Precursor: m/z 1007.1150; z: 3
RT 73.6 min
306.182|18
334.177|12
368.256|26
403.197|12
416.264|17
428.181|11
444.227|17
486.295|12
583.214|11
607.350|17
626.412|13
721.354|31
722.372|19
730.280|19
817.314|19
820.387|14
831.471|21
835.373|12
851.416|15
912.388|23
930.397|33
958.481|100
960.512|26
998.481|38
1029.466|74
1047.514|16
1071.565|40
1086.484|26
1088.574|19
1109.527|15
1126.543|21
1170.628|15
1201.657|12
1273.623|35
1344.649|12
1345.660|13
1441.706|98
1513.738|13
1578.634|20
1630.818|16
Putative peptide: DSENHFSLVGC[+57.0215]TC[+57.0215]APAFQFEDFELAK (99%)
Precursor error: +2.2 ppm; Order not fixed by the main ion series: D1-H5, C11-A14, F22-K26
Ion assignments:
306.182|18 = unassigned
334.177|12 = unassigned
368.256|26 = unassigned
403.197|12 = unassigned
416.264|17 = unassigned
428.181|11 = unassigned
444.227|17 = int(PAFQ)
486.295|12 = unassigned
583.214|11 = b5
607.350|17 = y5
626.412|13 = unassigned
721.354|31 = y12^2
722.372|19 = y6
730.280|19 = b6
817.314|19 = b7
820.387|14 = unassigned
831.471|21 = unassigned
835.373|12 = unassigned
851.416|15 = y7
912.388|23 = b8-H2O
930.397|33 = b8
958.481|100 = unassigned
960.512|26 = unassigned
998.481|38 = y8
1029.466|74 = b9
1047.514|16 = unassigned
1071.565|40 = unassigned
1086.484|26 = b10
1088.574|19 = unassigned
1109.527|15 = y9-NH3
1126.543|21 = y9
1170.628|15 = unassigned
1201.657|12 = unassigned
1273.623|35 = y10
1344.649|12 = y11
1345.660|13 = y11+i
1441.706|98 = y12
1513.738|13 = unassigned
1578.634|20 = b14
1630.818|16 = unassigned

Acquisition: Conditions of this sample: organism: Arabidopsis thaliana; strain: Columbia; material: submerged culture medium; genotype: wild type; medium: B5 liquid medium with 1% sucrose; extract: Lys-C/trypsin digest. enzyme=trypsin. Acquisition details: instrument Q Exactive, fragmentation HCD.